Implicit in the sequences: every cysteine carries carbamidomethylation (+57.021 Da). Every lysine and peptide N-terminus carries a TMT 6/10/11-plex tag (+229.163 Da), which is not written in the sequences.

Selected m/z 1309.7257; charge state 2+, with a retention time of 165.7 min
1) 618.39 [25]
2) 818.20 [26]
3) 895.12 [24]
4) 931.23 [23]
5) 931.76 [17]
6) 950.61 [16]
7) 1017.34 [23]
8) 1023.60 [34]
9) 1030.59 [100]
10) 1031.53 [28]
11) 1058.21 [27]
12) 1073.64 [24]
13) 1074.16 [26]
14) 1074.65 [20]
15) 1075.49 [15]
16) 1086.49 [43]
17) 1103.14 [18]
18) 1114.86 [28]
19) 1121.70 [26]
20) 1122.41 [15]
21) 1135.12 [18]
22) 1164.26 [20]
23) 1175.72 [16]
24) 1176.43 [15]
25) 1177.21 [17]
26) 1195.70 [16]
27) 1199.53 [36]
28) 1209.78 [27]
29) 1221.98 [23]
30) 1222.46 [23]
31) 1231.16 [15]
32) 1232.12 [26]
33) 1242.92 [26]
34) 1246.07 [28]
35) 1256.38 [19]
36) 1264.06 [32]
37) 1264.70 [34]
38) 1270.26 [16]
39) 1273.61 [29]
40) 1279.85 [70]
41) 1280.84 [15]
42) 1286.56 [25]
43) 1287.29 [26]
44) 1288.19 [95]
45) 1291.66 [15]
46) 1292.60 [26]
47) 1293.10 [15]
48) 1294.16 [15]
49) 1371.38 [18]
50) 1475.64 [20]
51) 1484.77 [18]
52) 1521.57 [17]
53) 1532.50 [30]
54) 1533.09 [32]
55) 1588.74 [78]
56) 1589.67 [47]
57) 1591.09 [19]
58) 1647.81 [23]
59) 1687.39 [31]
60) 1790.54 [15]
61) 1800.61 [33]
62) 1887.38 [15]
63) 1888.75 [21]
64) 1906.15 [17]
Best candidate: IETELRDICNDVLSLLEK
Conf.: 99%
Other candidates: none close
Formula: C108[13C]8H198N26[15N]2O37S | Precursor mass error: -1.3 ppm | Matched intensity: 32% | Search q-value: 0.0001 | Precursor neutral mass: 2617.437 Da
Ion assignments: y3 = 618.39, y5 = 818.20, y6 = 931.23, y15++ = 1023.60, y7 = 1030.59, y7 iso1 = 1031.53, y16++ = 1074.16, b7 = 1086.49, b8 = 1199.53, y11 = 1532.50, b11 = 1588.74, b11 iso1 = 1589.67, y12 = 1647.81, b13 = 1800.61

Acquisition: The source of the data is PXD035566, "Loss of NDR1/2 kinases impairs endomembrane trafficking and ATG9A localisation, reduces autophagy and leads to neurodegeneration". Derived from Mus musculus. Recorded for this sample: strain: C57BL/6J background; material: hippocampus; time: postnatal day 20; extract: total proteome (phospho-enrichment flow-through), high-pH reversed-phase fraction; tmt mix: 5 control and 5 Ndr1/2 double knockout hippocampi; fraction: high-pH fraction 4. Proteins were cut into peptides with trypsin. Instrument = Orbitrap Eclipse; fragmentation = CID. Fragment masses are of low resolution, good to about 0.5 m/z.